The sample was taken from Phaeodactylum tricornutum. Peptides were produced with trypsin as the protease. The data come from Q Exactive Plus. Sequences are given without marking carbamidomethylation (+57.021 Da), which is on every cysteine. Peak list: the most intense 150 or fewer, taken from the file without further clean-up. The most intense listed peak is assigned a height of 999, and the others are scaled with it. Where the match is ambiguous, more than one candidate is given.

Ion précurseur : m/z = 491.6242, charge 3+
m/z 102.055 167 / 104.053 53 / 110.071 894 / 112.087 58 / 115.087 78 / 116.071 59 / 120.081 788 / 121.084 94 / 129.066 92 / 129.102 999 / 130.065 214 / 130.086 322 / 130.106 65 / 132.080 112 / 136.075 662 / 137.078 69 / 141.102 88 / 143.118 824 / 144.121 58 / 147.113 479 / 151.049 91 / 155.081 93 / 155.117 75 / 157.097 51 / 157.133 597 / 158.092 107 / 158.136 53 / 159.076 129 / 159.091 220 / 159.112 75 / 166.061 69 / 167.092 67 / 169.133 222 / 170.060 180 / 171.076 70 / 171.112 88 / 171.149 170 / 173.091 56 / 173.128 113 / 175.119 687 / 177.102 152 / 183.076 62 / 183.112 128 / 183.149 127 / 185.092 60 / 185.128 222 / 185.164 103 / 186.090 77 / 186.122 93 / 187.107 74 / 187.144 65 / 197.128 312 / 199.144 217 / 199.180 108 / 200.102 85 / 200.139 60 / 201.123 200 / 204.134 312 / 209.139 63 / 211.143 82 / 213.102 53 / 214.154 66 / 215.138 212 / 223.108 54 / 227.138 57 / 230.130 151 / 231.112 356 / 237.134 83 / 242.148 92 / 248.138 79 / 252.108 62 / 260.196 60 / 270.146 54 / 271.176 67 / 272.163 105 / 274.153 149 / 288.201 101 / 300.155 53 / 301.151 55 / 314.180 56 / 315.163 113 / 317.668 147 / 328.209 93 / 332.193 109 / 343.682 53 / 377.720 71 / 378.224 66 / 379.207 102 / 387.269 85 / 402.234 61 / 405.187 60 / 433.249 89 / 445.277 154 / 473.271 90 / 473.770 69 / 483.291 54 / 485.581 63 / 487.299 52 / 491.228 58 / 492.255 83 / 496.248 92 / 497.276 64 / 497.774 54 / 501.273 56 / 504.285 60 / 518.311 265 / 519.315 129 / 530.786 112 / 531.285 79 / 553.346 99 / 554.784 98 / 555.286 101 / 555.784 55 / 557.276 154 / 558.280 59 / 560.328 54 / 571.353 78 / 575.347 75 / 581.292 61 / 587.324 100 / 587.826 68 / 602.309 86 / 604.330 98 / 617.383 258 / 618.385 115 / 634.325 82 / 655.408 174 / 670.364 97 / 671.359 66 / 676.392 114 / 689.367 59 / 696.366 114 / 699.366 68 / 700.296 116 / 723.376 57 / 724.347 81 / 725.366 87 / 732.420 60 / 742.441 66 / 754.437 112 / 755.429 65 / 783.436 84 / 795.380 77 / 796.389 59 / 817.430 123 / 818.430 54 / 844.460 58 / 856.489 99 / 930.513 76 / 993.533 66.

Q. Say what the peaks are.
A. {"147.113": "y1 +K", "204.134": "y2 +G", "332.193": "y3 +Q", "445.277": "y4 +L", "655.408": "y6 +PI", "328.209": "y6^2", "742.441": "y7 +S", "856.489": "y8 +N", "497.276": "y9^2 +H", "185.128": "b2 +LA", "129.102": "y1-H2O", "130.086": "y1-NH3", "186.122": "y2-H2O", "187.107": "y2-NH3", "314.180": "y3-H2O", "315.163": "y3-NH3", "157.133": "a2", "110.071": "H immonium", "130.106": "y1-H2O+i", "158.136": "a2+i", "497.774": "y9^2+i"}

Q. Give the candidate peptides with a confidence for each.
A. LAPVVHNSPILQGK (confidence 99%)
Probable second peptide in the scan: QFAQNEHVMVIR, 3+, precursor 491.25. Ions: y1 175.119, y2 288.201, y3 387.269, y4 518.311, y5 617.383, y6 754.437